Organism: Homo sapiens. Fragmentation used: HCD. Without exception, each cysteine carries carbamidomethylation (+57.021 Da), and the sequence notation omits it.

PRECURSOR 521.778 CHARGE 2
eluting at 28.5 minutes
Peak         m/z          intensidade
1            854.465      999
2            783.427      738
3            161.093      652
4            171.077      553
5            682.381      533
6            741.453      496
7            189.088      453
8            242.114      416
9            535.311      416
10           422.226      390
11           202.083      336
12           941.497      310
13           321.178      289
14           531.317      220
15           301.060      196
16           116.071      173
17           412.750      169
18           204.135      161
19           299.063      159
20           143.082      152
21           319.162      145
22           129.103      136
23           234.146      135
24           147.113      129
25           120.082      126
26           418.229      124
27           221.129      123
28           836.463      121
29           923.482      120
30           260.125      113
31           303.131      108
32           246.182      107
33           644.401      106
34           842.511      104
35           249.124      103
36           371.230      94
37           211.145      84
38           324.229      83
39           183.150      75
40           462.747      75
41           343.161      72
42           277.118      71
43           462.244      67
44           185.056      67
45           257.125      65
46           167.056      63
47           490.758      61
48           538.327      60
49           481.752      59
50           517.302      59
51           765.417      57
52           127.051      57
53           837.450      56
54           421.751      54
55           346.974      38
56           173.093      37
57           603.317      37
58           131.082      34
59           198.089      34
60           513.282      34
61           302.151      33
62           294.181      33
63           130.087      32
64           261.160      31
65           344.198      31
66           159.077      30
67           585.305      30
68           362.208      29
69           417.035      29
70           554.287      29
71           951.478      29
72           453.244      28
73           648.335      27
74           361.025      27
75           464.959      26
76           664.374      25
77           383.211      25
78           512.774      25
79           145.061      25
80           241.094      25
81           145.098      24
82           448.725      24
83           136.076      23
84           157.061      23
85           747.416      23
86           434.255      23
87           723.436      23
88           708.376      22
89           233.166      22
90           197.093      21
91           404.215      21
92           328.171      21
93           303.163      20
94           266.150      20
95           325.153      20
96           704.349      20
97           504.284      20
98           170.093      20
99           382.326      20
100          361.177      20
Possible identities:
1) TSATFLTSSK [99%]
Formula: C45H75N11O17
Calculated monoisotopic mass: 1041.5342 Da
Explained intensity: 62%
Bonds covered: 9 of 9
Protein: Uncharacterized protein C1orf105 (C1orf105, O95561)
Location: 40-49
Observed mass: 1041.541 Da
Order not shown by the fragments: none
Peak annotations:
120.082  immonium F
129.103  y1-H2O
130.087  y1-NH3
131.082  int(SA-CO)
145.098  int(AT-CO)
147.113  y1
159.077  int(SA)
161.093  a2
171.077  b2-H2O
173.093  int(AT)
189.088  b2
221.129  int(TF-CO)
233.166  int(FL-CO)
234.146  y2
242.114  b3-H2O
249.124  int(TF)
260.125  b3
261.160  int(FL)
321.178  y3
343.161  b4-H2O
344.198  int(TFL-H2O)
361.177  b4
362.208  int(TFL)
383.211  y7-H2O^2
404.215  y4-H2O
422.226  y4
462.244  y9-H2O^2
462.747  y9-H2O^2 13C
512.774  precursor-H2O^2
517.302  y5-H2O
535.311  y5
603.317  b6-H2O
664.374  y6-H2O
682.381  y6
765.417  y7-H2O
783.427  y7
854.465  y8
923.482  y9-H2O
941.497  y9